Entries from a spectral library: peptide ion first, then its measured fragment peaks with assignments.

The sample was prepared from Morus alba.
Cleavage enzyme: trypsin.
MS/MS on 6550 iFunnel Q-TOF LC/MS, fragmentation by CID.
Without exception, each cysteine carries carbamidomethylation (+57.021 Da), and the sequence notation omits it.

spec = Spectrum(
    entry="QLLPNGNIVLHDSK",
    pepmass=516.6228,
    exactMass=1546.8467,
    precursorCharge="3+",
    ms2=[(60.042, 80), (70.063, 292, "Imm-P"), (72.079, 747, "Imm-V"), (86.096, 1000, "Imm-L/I"), (96.919, 105), (120.078, 80), (129.098, 123), (133.082, 91), (140.066, 163), (159.086, 86), (186.039, 80), (186.061, 94), (197.122, 89), (214.155, 258, "a2"), (215.098, 80), (223.154, 127), (224.141, 99, "b2-H2O"), (234.143, 240, "y2"), (240.131, 129), (242.148, 228, "b2"), (256.148, 80), (273.172, 78), (304.206, 99), (308.170, 77), (338.222, 208), (349.169, 128, "y3"), (355.234, 117, "b3"), (360.185, 98), (361.131, 86), (366.170, 95), (369.691, 84), (382.201, 87), (398.880, 243), (416.732, 118), (436.571, 79), (442.216, 98), (447.722, 87), (466.277, 118), (472.490, 111), (472.733, 126), (475.265, 85), (486.232, 83, "y4"), (504.930, 87), (505.291, 83), (505.620, 138), (507.765, 121), (508.257, 89), (510.616, 324, "precursor-H2O^3+"), (510.953, 350, "precursor-NH3^3+"), (532.824, 116), (539.353, 114), (569.831, 97), (575.795, 97), (588.801, 104, "y11-NH3^2+"), (597.315, 557, "y11^2+"), (599.310, 110, "y5"), (648.836, 86), (649.855, 99), (653.866, 82, "y12^2+"), (654.360, 82), (661.336, 124), (679.329, 86), (698.387, 119, "y6"), (732.368, 110)]
)
Conf.: 99%